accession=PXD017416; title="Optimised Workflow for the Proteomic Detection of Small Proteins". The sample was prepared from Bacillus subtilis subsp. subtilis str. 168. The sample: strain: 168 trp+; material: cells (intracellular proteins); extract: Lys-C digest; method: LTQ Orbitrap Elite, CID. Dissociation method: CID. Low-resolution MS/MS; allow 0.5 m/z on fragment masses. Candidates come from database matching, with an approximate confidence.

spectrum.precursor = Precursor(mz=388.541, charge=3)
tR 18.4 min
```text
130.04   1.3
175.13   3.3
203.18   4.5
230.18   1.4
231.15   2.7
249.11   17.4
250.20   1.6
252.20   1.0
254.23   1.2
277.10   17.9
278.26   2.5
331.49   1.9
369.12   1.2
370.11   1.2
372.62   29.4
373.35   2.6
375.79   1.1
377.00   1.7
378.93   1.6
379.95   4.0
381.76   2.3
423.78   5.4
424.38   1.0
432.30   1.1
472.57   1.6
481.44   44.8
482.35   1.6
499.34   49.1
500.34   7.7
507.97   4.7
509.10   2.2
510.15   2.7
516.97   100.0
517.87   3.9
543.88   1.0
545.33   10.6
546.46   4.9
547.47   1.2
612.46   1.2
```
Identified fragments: {"175.13": "a2", "203.18": "b2", "231.15": "y2-NH3", "249.11": "y6+++", "277.10": "y7-H2O+++", "373.35": "y6++", "423.78": "y7++", "481.44": "y8++", "507.97": "y9-H2O++", "516.97": "y9++"}
Leading candidate: MADTLERVTK
Probability: 0.99
Calculated monoisotopic mass: 1162.6016 Da | Explained intensity: 59% | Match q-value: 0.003 | Taxon: Bacillus subtilis | Measured neutral mass: 1162.601 Da